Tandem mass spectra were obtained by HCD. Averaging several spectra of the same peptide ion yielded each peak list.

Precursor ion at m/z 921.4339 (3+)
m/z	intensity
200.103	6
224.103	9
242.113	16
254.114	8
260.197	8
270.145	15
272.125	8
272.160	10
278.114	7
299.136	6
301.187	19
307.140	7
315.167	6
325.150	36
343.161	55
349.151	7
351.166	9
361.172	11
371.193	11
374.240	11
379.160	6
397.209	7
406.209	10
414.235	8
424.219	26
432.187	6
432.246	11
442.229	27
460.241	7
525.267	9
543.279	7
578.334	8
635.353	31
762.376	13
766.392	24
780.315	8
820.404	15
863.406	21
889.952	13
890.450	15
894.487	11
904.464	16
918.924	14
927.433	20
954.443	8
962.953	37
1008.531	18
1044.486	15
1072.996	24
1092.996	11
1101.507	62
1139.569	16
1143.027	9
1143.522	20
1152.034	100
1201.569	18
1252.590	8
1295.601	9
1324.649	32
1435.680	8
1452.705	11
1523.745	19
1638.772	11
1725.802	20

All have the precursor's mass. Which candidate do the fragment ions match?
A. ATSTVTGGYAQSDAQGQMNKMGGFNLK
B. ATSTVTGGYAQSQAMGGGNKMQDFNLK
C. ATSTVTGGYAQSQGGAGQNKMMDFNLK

ATSTVTGGYAQSDAQGQMNKMGGFNLK, candidate A. Count of matched b and y ions: 26 for A, 16 for B and 16 for C.

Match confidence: high
What each peak is:
200.10: AQ internal
242.11: b3-18
260.20: y2
278.11: GGY internal
315.17: VTGG internal
343.16: b4-18
349.15: GGYA internal
361.17: b4
374.24: y3
379.16: TGGY internal
432.25: a5
442.23: b5-18
460.24: b5
543.28: b6-18
578.33: y5
635.35: y6
762.38: y14^2
766.39: y7
863.41: y16^2
894.49: y8
918.92: y17-17^2
927.43: y17^2
954.44: y18-17^2
962.95: y18^2
1008.53: y9
1044.49: y19^2
1073.00: y20^2
1093.00: b22^2
1101.51: y21^2
1139.57: y10
1143.03: y22-18^2
1143.52: y22-17^2
1152.03: y22^2
1201.57: y23^2
1295.60: y25^2
1324.65: y12
1435.68: y13-17
1452.71: y13
1523.75: y14
1638.77: y15
1725.80: y16